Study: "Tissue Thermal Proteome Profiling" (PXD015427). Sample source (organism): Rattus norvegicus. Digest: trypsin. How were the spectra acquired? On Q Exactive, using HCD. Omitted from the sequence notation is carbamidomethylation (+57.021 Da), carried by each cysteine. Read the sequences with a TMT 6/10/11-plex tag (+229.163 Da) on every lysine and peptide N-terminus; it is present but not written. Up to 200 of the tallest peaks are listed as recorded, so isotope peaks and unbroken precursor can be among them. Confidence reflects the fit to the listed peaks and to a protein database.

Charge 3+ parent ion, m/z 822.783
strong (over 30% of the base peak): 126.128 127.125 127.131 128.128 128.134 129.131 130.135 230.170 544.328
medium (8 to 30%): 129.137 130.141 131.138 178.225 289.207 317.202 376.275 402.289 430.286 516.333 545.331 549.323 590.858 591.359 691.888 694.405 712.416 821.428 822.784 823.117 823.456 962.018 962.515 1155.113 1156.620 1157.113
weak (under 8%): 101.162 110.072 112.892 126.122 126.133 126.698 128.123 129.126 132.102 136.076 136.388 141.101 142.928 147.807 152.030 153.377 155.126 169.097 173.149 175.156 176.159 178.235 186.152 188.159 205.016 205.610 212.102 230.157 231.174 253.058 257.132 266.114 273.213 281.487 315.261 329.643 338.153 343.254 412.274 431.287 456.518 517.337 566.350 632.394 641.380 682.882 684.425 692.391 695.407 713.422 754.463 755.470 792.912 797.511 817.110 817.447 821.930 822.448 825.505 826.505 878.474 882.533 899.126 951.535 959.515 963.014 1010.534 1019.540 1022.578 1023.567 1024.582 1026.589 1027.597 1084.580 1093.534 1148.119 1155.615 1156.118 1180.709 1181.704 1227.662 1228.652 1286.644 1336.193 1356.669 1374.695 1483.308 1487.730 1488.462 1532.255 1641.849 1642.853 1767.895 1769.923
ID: SLNPAIGSDSDKEQW[Trp->Kynurenin]K (prob. 90%)
Mods: oxidation to kynurenine on W15 | Share of listed intensity explained: 82% | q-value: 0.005 | From protein: L-lactate dehydrogenase C chain (Ldhc, P19629) | Protein positions: 213-228 | Organism: Rattus norvegicus
Fragment annotation: 126.12 (tag reporter); 126.13 (tag reporter); 126.13 (tag reporter); 127.13 (tag reporter); 127.13 (tag reporter); 128.12 (tag reporter); 128.13 (tag reporter); 128.13 (tag reporter); 129.13 (tag reporter); 129.13 (tag reporter); 129.14 (tag reporter); 130.14 (tag reporter); 130.14 (tag reporter); 131.14 (tag reporter); 141.10 (int PA-CO); 169.10 (int PA); 212.10 (int NP); 230.17 (whole tag); 231.17 (whole tag isotope); 289.21 (a1); 317.20 (b1); 376.28 (y1); 402.29 (a2); 412.27 (b2-H2O); 430.29 (b2); 431.29 (b2 isotope); 516.33 (a3); 517.34 (a3 isotope); 544.33 (b3); 545.33 (b3 isotope); 549.32 (y2-NH3); 566.35 (y2); 590.86 (y5++); 591.36 (y5++ isotope); 641.38 (b4); 682.88 (y7-H2O++); 684.43 (a5); 691.89 (y7++); 692.39 (y7++ isotope); 694.41 (y3); 695.41 (y3 isotope); 712.42 (b5); 713.42 (b5 isotope); 792.91 (y9++); 797.51 (a6); 817.11 (precursor-NH3+++); 817.45 (precursor-NH3+++ isotope); 822.78 (precursor+++); 823.12 (precursor+++ isotope); 823.46 (precursor+++ 2nd isotope); 825.51 (b6); 826.51 (b6 isotope); 882.53 (b7); 951.54 (b8-H2O); 962.02 (y13++); 962.52 (y13++ isotope); 963.01 (y13++ 2nd isotope); 1010.53 (y14-NH3++); 1084.58 (b9); 1180.71 (y5); 1181.70 (y5 isotope); 1286.64 (b11); 1641.85 (y10); 1642.85 (y10 isotope)